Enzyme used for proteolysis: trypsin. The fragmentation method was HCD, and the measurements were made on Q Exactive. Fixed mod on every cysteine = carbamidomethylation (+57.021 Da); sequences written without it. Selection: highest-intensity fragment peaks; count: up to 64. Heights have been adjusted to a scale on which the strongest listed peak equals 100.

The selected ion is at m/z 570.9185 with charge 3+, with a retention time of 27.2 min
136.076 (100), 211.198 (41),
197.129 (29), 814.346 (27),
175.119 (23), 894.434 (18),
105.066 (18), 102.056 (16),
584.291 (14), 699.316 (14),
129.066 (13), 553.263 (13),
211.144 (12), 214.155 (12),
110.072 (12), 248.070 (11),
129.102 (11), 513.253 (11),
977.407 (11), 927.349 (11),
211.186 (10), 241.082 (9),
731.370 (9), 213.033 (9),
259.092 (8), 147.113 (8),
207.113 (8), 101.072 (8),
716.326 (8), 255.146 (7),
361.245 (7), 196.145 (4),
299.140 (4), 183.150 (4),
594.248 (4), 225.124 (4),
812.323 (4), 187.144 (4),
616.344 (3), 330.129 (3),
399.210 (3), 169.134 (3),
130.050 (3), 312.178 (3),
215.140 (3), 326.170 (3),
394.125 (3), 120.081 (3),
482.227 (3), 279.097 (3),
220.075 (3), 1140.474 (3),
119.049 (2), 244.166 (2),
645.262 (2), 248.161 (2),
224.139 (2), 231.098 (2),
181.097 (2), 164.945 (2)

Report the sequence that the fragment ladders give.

Charge 3+ and m/z 570.9185 put the neutral mass of the precursor at 1709.734 Da.

The y series goes from the C-terminus, and its starting value is water plus a proton (19.018):
y1 175.119: +156.101 = R
y2 312.178: +137.059 = H
y3 399.210: +87.032 = S
y4 513.253: +114.043 = N
y5 584.291: +71.038 = A
y6 699.316: +115.025 = D
y7 814.346: +115.030 = D
y8 977.407: +163.061 = Y
y9 1140.474: +163.067 = Y
Remaining mass between the last y ion and MH+: 570.27 = a gap of unknown composition

These singly charged ions give only part of the sequence: (570.27 Da)YYDDANSHR.

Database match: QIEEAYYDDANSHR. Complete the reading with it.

Gap 570.27 -> QIEEA (570.265)
The whole peptide comes to 1709.728 Da, against 1709.734 measured.

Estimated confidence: very strong
Fragment matches:
immonium Y: 136.076
y7: 814.346
y1: 175.119
immonium E: 102.056
y5: 584.291
y6: 699.316
b5-H2O: 553.263
a2: 214.155
immonium H: 110.072
y4: 513.253
y8: 977.407
internal EE-H2O: 241.082
internal EE: 259.092
a1: 101.072
b6-H2O: 716.326
b2-NH3: 225.124
internal EEA: 330.129
y3: 399.210
y2: 312.178
internal YDD: 394.125
b4-H2O: 482.227
internal YD: 279.097
y9: 1140.474
b2-H2O: 224.139
internal EE-CO: 231.098